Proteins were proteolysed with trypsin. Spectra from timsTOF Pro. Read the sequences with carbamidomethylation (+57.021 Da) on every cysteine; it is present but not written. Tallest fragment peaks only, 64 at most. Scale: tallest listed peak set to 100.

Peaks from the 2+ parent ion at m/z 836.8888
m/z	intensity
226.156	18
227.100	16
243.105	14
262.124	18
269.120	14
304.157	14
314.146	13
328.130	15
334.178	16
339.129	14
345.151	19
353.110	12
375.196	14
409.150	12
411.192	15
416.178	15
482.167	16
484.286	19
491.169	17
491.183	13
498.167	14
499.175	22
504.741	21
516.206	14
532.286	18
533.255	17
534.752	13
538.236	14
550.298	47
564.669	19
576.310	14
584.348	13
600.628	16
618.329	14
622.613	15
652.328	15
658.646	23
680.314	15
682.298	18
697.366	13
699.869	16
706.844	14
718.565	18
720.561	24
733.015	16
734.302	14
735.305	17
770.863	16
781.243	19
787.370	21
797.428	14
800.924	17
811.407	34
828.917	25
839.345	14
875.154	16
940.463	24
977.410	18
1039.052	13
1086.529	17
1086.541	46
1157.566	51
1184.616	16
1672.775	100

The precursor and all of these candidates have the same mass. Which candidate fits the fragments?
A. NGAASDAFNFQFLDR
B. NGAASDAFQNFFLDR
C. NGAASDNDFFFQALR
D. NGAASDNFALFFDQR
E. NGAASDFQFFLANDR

B, peptide NGAASDAFQNFFLDR.

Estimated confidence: confident, 99%
Fragment ions: 1672.775 is parent, 1157.566 is y9, 550.298 is y4, 1086.541 is y8, 811.407 is y6, 499.175 is b6-NH3, 532.286 is y4-H2O, 770.863 is y14-H2O^2, 680.314 is y11^2, 516.206 is b6, 243.105 is b3, 706.844 is y12-H2O^2, 734.302 is b8, 314.146 is b4, 697.366 is y5